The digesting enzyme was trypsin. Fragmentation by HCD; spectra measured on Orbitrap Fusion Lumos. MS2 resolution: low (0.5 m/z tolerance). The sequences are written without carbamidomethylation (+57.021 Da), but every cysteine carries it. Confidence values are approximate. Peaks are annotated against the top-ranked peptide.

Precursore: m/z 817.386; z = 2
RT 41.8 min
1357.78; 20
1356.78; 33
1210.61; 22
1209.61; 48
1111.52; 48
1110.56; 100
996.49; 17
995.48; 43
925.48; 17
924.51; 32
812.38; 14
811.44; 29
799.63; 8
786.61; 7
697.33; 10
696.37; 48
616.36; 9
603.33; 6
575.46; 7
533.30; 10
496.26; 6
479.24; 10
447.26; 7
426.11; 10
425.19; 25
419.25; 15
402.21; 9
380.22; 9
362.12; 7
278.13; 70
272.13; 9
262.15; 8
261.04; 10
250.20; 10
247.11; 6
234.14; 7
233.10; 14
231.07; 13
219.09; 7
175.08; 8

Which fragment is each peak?
175.08 [y1] | 419.25 [y3] | 533.30 [y4] | 696.37 [y5] | 811.44 [y6] | 924.51 [y7] | 995.48 [y8] | 1110.56 [y9] | 1209.61 [y10] | 1356.78 [y11] | 278.13 [b2] | 425.19 [b3] | 402.21 [y3-NH3] | 261.04 [b2-NH3] | 250.20 [a2] | 496.26 [a4] | 426.11 [b3 isotope] | 697.33 [y5 isotope] | 812.38 [y6 isotope] | 925.48 [y7 isotope] | 996.49 [y8 isotope] | 1111.52 [y9 isotope] | 1210.61 [y10 isotope] | 1357.78 [y11 isotope]

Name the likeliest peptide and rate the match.
1. YNFVDALDYNPFR - 99%